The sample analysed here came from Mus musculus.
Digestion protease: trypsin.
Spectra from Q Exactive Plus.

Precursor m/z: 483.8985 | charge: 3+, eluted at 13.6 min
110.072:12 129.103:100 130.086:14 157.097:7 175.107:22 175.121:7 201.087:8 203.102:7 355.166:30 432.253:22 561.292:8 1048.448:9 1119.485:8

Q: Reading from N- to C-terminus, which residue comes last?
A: Arginine [R].

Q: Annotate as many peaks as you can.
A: 157.10 (b3-H2O++), 175.11 (a2), 175.12 (y1), 203.10 (b2), 432.25 (y3), 561.29 (y4), 1048.45 (y8), 1119.49 (y9)

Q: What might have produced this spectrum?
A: {"TTKAEDENEKER": "secure, 99%"}

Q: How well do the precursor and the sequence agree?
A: The expected m/z is 483.8987, making the error -0.4 ppm.

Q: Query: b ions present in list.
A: b2.

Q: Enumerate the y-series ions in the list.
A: y1, y3, y4, y8 and y9.